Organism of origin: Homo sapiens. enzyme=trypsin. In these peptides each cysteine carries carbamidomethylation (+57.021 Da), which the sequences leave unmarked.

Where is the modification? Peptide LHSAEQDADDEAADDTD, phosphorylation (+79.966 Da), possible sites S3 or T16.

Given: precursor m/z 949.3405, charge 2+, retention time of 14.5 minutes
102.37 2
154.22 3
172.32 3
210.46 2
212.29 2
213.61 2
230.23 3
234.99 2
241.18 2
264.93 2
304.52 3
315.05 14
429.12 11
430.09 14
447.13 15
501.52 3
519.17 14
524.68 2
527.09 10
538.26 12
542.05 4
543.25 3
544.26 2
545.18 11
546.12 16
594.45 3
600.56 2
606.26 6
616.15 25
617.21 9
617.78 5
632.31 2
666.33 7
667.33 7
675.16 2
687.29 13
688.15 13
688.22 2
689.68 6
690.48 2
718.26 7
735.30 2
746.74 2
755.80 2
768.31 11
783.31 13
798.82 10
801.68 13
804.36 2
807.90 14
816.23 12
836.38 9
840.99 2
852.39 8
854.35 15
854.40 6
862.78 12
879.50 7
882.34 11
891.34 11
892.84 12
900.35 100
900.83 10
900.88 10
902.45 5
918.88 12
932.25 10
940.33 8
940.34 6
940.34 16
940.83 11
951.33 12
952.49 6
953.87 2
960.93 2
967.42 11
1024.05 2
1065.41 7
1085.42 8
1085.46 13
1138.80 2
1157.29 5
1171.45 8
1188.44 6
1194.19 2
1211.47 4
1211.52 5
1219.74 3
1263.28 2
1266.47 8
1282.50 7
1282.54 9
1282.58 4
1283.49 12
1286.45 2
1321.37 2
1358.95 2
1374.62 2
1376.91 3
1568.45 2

A fit to y3 at 430.09, b5 at 538.26 and y5 at 616.15 is obtained with T16 and not with S3. Assigned site T16: LHSAEQDADDEAADDT[Phospho]D.

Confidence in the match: 0.99
Assignments: 430.09 y3; 447.13 y4-H3PO4; 538.26 b5; 616.15 y5; 666.33 b6; 718.26 y7-H3PO4; 783.31 b15-H2O++; 816.23 y7; 852.39 b8; 900.35 p-H3PO4++; 940.33 p-H2O++; 940.83 p-NH3++; 967.42 b9; 1065.41 b10-NH3; 1211.47 b11; 1282.50 b12